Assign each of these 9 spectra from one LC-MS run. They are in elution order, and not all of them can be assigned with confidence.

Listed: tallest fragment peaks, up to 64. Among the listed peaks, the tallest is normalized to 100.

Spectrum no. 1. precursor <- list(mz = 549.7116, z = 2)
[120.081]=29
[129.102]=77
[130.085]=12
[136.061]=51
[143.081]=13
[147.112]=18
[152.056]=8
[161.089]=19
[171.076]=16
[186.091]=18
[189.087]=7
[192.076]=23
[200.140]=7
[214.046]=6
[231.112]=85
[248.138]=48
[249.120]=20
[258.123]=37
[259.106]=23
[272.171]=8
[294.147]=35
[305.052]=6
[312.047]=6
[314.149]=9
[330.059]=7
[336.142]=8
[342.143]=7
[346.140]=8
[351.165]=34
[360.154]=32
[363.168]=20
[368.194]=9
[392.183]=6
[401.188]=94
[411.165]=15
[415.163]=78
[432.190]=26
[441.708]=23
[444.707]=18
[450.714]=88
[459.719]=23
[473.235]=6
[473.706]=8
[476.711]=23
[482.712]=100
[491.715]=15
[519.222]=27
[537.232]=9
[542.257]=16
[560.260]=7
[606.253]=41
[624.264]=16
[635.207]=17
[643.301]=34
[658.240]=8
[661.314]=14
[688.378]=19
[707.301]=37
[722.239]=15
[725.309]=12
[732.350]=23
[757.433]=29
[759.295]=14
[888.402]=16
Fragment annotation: immonium F = 120.081 | y1-18 = 129.102 | y1-17 = 130.085 | y1 = 147.112 | a2 = 248.138 | b2-18 = 258.123 | b2-17 = 259.106 | y2 = 294.147 | b3-17 = 360.154 | y3-98 = 363.168 | y5-98 = 537.232 | y6-98 = 624.264 | y5 = 635.207 | y6-64 = 658.240 | b7-98 = 707.301 | y6 = 722.239 | y7-98 = 725.309 | y7-64 = 759.295
Putative IDs:
* QFTSSSS(+79.97)M(+15.99)K [medium]
* QFTSSS(+79.97)SM(+15.99)K [very low]
* QFTSS(+79.97)SSM(+15.99)K [very low]

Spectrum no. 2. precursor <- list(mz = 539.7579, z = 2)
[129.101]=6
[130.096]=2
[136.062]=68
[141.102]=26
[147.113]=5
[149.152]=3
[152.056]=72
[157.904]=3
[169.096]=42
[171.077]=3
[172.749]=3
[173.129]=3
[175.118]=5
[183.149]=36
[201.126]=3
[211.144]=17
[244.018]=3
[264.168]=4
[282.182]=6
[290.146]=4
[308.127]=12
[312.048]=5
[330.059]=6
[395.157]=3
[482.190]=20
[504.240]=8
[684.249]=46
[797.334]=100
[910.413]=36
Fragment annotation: no assignments
Putative IDs: unassigned

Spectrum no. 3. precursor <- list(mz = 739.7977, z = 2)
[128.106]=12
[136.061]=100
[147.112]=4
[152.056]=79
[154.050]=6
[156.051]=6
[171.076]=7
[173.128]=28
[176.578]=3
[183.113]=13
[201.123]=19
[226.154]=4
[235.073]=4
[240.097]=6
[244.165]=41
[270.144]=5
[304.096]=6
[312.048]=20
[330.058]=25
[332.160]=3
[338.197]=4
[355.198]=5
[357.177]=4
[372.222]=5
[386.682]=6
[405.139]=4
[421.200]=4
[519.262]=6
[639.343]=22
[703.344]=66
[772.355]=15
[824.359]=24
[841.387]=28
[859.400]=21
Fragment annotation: y1 = 147.112 | a2 = 173.128 | b2-18 = 183.113 | b2 = 201.123 | y2-18 = 226.154 | y2 = 244.165 | b3-18 = 270.144 | y3-17 = 355.198 | b4-18 = 357.177 | y3 = 372.222 | y7-98^2 = 386.682 | y4 = 519.262 | y6-64 = 639.343 | y6 = 703.344 | y7-98 = 772.355 | y8-98 = 859.400
Putative IDs:
* VTSSM(+15.99)SS(+79.97)PSM(+15.99)QPK [fairly high]
Theoretical neutral mass: 1477.5830 Da; Bond coverage: 6 of 12

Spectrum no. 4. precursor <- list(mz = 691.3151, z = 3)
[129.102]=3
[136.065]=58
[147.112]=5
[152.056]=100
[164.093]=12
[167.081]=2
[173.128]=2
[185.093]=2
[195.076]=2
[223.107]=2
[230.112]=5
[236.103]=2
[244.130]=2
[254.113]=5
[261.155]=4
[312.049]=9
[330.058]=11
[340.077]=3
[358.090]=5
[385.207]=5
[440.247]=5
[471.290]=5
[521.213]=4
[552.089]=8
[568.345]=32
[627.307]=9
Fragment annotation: y1-18 = 129.102 | y1 = 147.112 | b2 = 230.112 | y2-17 = 244.130 | y2 = 261.155 | y4 = 471.290 | y5 = 568.345 | b6-18 = 627.307
Putative IDs:
* QTSIQSPSSYGNSS(+79.97)PPLNK [very low]
* QTSIQS(+79.97)PSSYGNSSPPLNK [very low]
* QTSIQSPSSYGNS(+79.97)SPPLNK [very low]
* QTS(+79.97)IQSPSSYGNSSPPLNK [very low]

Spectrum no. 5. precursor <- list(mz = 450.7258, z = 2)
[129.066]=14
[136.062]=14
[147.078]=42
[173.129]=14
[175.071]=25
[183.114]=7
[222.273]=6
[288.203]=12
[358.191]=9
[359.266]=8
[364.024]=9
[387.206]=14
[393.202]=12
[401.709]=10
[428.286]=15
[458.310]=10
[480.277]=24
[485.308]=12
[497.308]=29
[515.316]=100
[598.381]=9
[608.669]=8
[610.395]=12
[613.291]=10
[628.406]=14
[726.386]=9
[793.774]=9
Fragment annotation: a2 = 147.078 | b2 = 175.071 | y3 = 359.266 | y4-98 = 428.286 | y5-98 = 515.316 | y5 = 613.291 | y6-98 = 628.406 | y6 = 726.386
Putative IDs:
* SSISS(+79.97)VLK [low]

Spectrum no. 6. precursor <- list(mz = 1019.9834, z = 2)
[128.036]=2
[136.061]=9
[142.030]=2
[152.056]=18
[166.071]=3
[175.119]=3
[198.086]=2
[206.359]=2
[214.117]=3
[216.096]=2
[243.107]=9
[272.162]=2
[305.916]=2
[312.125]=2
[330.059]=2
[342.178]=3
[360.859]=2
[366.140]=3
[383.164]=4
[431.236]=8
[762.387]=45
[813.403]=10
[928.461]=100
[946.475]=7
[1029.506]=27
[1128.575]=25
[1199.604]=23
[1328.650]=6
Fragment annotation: y1 = 175.119 | int QS-18 = 198.086 | b2 = 214.117 | int QS = 216.096 | int NQ = 243.107 | int SAL = 272.162 | b3 = 342.178 | y3 = 431.236 | y6 = 762.387 | b8 = 813.403 | y8-98 = 928.461 | y9-98 = 1029.506 | y10-98 = 1128.575 | y11-98 = 1199.604 | y12-98 = 1328.650
Putative IDs:
* VNQSALEAVTPS(+79.97)PSFQQR [medium]
* VNQSALEAVT(+79.97)PSPSFQQR [very low]

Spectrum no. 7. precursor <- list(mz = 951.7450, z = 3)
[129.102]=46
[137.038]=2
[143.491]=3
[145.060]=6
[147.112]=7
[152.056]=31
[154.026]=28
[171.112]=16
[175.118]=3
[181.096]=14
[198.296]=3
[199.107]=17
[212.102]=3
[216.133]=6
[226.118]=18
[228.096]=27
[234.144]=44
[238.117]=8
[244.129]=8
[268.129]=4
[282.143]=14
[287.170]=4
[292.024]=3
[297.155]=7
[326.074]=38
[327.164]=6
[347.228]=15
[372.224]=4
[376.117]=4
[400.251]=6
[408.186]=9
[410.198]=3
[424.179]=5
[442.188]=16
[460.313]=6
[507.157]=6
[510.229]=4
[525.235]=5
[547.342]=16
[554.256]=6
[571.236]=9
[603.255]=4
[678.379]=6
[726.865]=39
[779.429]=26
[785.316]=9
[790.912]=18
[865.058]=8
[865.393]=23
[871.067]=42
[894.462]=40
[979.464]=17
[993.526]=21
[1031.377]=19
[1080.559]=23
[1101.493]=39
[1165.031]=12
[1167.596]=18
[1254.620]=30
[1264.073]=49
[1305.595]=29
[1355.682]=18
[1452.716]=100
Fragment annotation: y1-18 = 129.102 | b2 = 145.060 | y1 = 147.112 | int PT-28 = 171.112 | int PT-18 = 181.096 | int PT = 199.107 | y2-18 = 216.133 | b3-98 = 228.096 | y2 = 234.144 | int DK = 244.129 | b3 = 326.074 | int PTQ = 327.164 | y3 = 347.228 | int DEM = 376.117 | y4 = 460.313 | int DEMM = 507.157 | y5 = 547.342 | b6-98 = 554.256 | int PTQDE = 571.236 | y6 = 678.379 | y14^2 = 726.865 | y7 = 779.429 | y15^2 = 790.912 | y8 = 894.462 | y18^2 = 979.464 | y9 = 993.526 | y10 = 1080.559 | y20^2 = 1101.493 | y11 = 1167.596 | y12 = 1254.620 | y13 = 1355.682 | y14 = 1452.716
Putative IDs:
* SGT(+79.97)PTQDEMMDKPTSSSVDTMSLLSK [fairly high]
Theoretical neutral mass: 2852.2167 Da; Bond coverage: 19 of 25

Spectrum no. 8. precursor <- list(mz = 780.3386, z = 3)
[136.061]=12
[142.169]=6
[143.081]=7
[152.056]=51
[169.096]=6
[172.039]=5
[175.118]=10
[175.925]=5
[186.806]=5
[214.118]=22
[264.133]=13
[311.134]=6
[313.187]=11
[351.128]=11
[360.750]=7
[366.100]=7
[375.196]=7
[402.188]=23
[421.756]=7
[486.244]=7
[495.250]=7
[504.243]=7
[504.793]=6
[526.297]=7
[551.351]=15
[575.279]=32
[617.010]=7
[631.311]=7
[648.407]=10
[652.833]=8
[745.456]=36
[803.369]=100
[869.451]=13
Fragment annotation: y1 = 175.118 | y3 = 375.196 | y7^2 = 402.188 | y4 = 504.243 | y5 = 575.279 | y7 = 803.369 | b8 = 869.451
Putative IDs:
* (-17.03)-QAPPHIELSNSS(+79.97)PDPMAEAER [low]
* (-17.03)-QAPPHIELSNS(+79.97)SPDPMAEAER [very low]
* (-17.03)-QAPPHIELS(+79.97)NSSPDPMAEAER [very low]

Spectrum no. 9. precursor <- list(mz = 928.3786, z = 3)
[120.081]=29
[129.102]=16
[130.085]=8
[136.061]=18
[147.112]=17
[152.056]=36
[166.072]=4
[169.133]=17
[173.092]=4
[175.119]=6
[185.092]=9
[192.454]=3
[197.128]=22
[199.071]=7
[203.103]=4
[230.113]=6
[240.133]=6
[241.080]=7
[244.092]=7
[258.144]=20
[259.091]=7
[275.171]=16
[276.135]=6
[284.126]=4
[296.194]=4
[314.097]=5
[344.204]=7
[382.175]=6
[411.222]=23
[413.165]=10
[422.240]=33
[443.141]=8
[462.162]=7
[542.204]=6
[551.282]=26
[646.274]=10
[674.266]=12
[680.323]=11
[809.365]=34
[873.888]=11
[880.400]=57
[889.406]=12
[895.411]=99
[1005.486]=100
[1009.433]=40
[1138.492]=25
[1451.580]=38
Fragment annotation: immonium F = 120.081 | y1-18 = 129.102 | y1-17 = 130.085 | y1 = 147.112 | int PV-28 = 169.133 | b2-18 = 185.092 | int PV = 197.128 | b2 = 203.103 | int TQ = 230.113 | int EE-18 = 241.080 | int QD = 244.092 | y2-17 = 258.144 | int EE = 259.091 | y2 = 275.171 | int FQ = 276.135 | int PVV = 296.194 | int PVVD = 411.222 | y3 = 422.240 | int SMQD = 462.162 | y4 = 551.282 | y5 = 680.323 | y6 = 809.365 | y15-98^2 = 873.888 | y7 = 880.400 | y8 = 1009.433 | y9 = 1138.492 | y12-98 = 1451.580
Putative IDs:
* TTQSMQDFPVVDS(+79.97)EEEAEEEFQK [fairly high]
Theoretical neutral mass: 2782.1205 Da; Bond coverage: 10 of 22

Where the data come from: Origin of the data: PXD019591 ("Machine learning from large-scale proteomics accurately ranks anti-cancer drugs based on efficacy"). The sample comes from Homo sapiens. Sample details: material: cancer cell line. The sample was digested using trypsin. Data acquired on Q Exactive Plus.